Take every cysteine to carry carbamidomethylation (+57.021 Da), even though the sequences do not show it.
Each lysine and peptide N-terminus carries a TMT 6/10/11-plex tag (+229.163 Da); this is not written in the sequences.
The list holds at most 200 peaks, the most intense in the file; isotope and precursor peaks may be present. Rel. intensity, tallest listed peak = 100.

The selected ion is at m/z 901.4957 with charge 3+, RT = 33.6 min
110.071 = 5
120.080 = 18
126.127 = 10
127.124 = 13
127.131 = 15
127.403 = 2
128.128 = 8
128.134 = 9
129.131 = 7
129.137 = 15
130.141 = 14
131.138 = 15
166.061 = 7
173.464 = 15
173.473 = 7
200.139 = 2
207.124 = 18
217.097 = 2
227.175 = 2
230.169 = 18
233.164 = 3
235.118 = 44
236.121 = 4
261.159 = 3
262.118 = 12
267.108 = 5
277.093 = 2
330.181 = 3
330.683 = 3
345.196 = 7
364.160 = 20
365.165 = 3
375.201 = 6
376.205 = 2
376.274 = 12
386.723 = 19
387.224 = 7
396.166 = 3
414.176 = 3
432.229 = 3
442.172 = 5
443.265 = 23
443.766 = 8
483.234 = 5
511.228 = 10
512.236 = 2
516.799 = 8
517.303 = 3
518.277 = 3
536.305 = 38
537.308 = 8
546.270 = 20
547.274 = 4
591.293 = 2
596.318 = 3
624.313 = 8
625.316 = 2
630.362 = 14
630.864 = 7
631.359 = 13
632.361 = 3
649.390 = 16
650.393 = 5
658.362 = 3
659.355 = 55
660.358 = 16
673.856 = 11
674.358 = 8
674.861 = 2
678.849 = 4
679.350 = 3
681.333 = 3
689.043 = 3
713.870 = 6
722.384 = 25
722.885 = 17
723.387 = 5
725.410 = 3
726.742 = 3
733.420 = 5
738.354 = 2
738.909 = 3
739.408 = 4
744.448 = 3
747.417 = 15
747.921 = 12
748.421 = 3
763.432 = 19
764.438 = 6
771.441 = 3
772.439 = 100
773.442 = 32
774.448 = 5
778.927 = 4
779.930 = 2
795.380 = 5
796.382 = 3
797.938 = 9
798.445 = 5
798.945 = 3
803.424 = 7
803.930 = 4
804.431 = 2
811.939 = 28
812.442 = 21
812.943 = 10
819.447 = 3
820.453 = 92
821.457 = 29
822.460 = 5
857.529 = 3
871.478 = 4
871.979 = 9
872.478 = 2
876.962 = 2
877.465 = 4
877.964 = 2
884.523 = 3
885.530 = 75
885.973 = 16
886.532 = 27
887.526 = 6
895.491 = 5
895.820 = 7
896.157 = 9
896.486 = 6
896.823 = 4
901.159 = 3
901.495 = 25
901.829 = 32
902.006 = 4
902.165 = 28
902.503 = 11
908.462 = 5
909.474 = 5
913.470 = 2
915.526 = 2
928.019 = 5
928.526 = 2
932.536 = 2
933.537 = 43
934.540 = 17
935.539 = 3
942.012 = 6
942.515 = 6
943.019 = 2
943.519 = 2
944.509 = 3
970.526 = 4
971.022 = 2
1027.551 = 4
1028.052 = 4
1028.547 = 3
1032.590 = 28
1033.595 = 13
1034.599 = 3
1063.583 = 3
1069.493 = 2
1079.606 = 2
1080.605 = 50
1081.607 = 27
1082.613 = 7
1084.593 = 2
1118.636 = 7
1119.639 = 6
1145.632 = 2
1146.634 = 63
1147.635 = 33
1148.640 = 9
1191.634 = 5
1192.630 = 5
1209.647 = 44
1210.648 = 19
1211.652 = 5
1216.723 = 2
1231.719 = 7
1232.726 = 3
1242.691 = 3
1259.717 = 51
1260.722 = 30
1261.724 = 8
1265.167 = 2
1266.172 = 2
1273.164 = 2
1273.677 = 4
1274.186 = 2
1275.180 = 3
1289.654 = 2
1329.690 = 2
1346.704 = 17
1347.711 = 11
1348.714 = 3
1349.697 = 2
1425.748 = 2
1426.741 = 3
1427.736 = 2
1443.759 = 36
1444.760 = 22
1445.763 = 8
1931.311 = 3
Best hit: DSNILIFNLPHEFIGNICK
Est. probability: 99%
Not ruled out: none
Modified residues: only the fixed ones
Calculated mass: 2701.4667 Da
Error: -0.5 ppm
Matched intensity: 85%
Backbone bonds with an ion: 18 of 18
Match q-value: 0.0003
Organism: Chaetomium thermophilum
Annotated peaks:
immonium H: 110.07
immonium F: 120.08
reporter ion: 126.13
reporter ion: 127.12
reporter ion: 127.13
reporter ion: 128.13
reporter ion: 128.13
reporter ion: 129.13
reporter ion: 129.14
reporter ion: 130.14
reporter ion: 131.14
internal PH-CO: 207.12
internal IL: 227.18
cleaved tag: 230.17
internal IF-CO: 233.16
internal PH: 235.12
internal PH 13C: 236.12
internal IF: 261.16
internal FN: 262.12
internal HE: 267.11
b1: 345.20
internal PHE: 364.16
internal PHE 13C: 365.17
internal IFN: 375.20
internal IFN 13C: 376.21
y1: 376.27
internal HEF-H2O: 396.17
internal HEF: 414.18
b2: 432.23
internal PHEF: 511.23
internal PHEF 13C: 512.24
a3: 518.28
y2: 536.31
y2 13C: 537.31
b3: 546.27
b3 13C: 547.27
y8-H2O++: 596.32
internal PHEFI: 624.31
internal PHEFI 13C: 625.32
a4: 631.36
a4 13C: 632.36
y3: 649.39
y3 13C: 650.39
b4: 659.36
b4 13C: 660.36
y9++: 673.86
y9++ 13C: 674.36
y9++ 13C2: 674.86
internal PHEFIG: 681.33
y10-NH3++: 713.87
y10++: 722.38
y10++ 13C: 722.89
y10++ 13C2: 723.39
b11-NH3++: 738.91
b11-NH3++ 13C: 739.41
a5: 744.45
b11++: 747.42
b11++ 13C: 747.92
b11++ 13C2: 748.42
y4: 763.43
y4 13C: 764.44
b5: 772.44
b5 13C: 773.44
b5 13C2: 774.45
y11++: 778.93
y5-NH3: 803.42
y5-NH3 13C: 804.43
b12++: 811.94
b12++ 13C: 812.44
b12++ 13C2: 812.94
y5: 820.45
y5 13C: 821.46
y5 13C2: 822.46
a6: 857.53
b13-NH3++: 876.96
b13-NH3++ 13C: 877.47
b13-NH3++ 13C2: 877.96
b6: 885.53
b6 13C: 886.53
precursor-H2O+++: 895.49
precursor-H2O+++ 13C: 895.82
precursor-H2O+++ 13C2: 896.16
precursor-H2O+++ 13C3: 896.49
precursor+++: 901.50
precursor+++ 13C: 901.83
precursor+++ 13C2: 902.17
precursor+++ 13C3: 902.50
y13++: 909.47
y6: 933.54
y6 13C: 934.54
y6 13C2: 935.54
b14++: 942.01
b14++ 13C: 942.52
b14++ 13C2: 943.02
b14++ 13C3: 943.52
b15++: 970.53
b15++ 13C: 971.02
b16++: 1027.55
b16++ 13C: 1028.05
b16++ 13C2: 1028.55
b7: 1032.59
b7 13C: 1033.60
b7 13C2: 1034.60
y7-NH3: 1063.58
y7: 1080.61
y7 13C: 1081.61
y7 13C2: 1082.61
a8: 1118.64
a8 13C: 1119.64
b8: 1146.63
b8 13C: 1147.64
b8 13C2: 1148.64
y8-H2O: 1191.63
y8-NH3: 1192.63
y8: 1209.65
y8 13C: 1210.65
y8 13C2: 1211.65
a9: 1231.72
a9 13C: 1232.73
b9-NH3: 1242.69
b9: 1259.72
b9 13C: 1260.72
b9 13C2: 1261.72
y9-NH3: 1329.69
y9: 1346.70
y9 13C: 1347.71
y9 13C2: 1348.71
y10-H2O: 1425.75
y10-NH3: 1426.74
y10-NH3 13C: 1427.74
y10: 1443.76
y10 13C: 1444.76
y10 13C2: 1445.76

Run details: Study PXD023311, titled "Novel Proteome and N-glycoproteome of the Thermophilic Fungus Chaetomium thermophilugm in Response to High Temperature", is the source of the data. This sample is of Thermochaetoides thermophila origin. Recorded for this sample: strain: CGMCC 3.17990; material: mycelium; medium: CCM medium; time: 3 days growth; temperature: 30, 50 and 55 °C mixed in one TMT set; fraction: 18. Cleaved with trypsin. Instrument and fragmentation method: Q Exactive Plus, HCD.